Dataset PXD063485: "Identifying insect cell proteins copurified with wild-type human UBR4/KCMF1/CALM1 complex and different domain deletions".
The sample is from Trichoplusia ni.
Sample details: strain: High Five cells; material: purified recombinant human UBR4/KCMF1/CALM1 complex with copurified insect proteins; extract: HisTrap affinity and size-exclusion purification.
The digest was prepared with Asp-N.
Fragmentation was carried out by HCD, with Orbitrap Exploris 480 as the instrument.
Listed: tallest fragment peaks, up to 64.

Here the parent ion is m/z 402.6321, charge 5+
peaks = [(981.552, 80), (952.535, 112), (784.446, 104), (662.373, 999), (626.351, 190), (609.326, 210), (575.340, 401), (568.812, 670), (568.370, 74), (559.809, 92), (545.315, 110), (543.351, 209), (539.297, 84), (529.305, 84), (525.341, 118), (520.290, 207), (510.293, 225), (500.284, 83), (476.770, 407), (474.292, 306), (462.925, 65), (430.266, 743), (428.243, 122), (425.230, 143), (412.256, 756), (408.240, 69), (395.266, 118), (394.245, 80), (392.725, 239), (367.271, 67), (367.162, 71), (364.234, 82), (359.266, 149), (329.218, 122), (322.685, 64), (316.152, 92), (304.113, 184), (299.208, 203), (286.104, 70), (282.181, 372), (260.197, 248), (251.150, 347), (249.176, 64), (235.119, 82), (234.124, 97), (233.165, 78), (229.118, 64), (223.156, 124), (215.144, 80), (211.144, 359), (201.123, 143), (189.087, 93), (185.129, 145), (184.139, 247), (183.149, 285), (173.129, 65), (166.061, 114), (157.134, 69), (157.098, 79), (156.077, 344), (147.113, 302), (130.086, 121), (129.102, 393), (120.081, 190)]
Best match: PLAIDLLHPSPASEKRKH 99%
Theoretical neutral mass: 2008.1218 Da | Precursor mass error: +1.2 ppm | Intensity explained: 33% | Bond coverage: 13 of 17 | Protein match: 40S ribosomal protein S27 (LOC113499356, A0A7E5W4Q2) | Residues: 2-19 | Organism: Trichoplusia ni | Neutral mass: 2008.124 Da | Peptide ends: one end was not made by the enzyme | Order taken from the database: P1-L2, S13-E14, K15-K17
Assignments:
y1: 156.077
a2: 183.149
b2: 211.144
b3: 282.181
internal LLH: 364.234
a4: 367.271
y6++: 392.725
b4: 395.266
y11+++: 425.230
y7++: 428.243
y12+++: 462.925
y8++: 476.770
b5: 510.293
y9++: 520.290
b10++: 529.305
y10-H2O++: 559.809
y4: 568.370
y10++: 568.812
y6: 784.446
y8: 952.535